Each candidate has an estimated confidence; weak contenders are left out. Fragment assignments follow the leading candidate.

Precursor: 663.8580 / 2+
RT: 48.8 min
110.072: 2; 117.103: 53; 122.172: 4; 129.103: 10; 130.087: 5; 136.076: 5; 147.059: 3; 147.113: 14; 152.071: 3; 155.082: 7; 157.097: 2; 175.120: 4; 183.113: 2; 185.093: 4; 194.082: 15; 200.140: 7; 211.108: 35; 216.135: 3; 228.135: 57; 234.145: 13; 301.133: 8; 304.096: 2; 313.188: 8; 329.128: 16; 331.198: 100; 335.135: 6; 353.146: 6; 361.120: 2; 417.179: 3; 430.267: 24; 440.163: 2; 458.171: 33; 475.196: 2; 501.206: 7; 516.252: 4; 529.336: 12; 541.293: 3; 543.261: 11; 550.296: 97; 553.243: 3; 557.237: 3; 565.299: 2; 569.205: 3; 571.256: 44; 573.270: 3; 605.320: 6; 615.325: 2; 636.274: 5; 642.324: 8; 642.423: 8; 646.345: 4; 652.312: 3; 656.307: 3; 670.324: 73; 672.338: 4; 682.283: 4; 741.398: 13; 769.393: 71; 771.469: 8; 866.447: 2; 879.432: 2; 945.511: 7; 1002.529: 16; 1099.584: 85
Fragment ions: y(1) +K = 147.113, y(2) +S = 234.145, y(3) +P = 331.198, y(4) +V = 430.267, y(5) +V = 529.336, y(6) +I = 642.423, y(7) +E = 771.469, y(8) +C(pam) = 945.511, y(9) +G = 1002.529, y(10) +P = 1099.584, y(10)^2+ = 550.296, b(2) +VQ = 228.135, y(1)-H2O = 129.103, y(1)-NH3 = 130.087, y(2)-H2O = 216.135, y(3)-H2O = 313.188, y(10)-H2O^2+ = 541.293, y(11)-H2O^2+ = 605.320, b(2)-NH3 = 211.108, a(2) = 200.140, int PG = 155.082, int PS-CO = 157.097, int PS = 185.093, int C(pam)E = 304.096, int PGC(pam) = 329.128, int GC(pam)E = 361.120, int C(pam)EI = 417.179, int PGC(pam)E = 458.171, int C(pam)EIV = 516.252, int PGC(pam)EI = 571.256, int PGC(pam)EIV = 670.324
Sequence: VQPGC(pam)EIVVPSK (confidence 90%)
Mods: propionamide on C5; Chemical formula: C58H99N15O18S; Matched intensity: 73%; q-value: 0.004; Source protein: Putative polysaccharide biosynthesis protein (PBR_1868, D8DUW5); Precursor neutral mass: 1325.701 Da; Stretches of unproven order: V1-Q2

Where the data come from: This one is from Segatella baroniae B14. Experimental condition: strain: B14; material: cells; medium: M2-B. Peptides were produced with trypsin as the protease. Fragmentation was carried out by HCD, with Q Exactive HF as the instrument.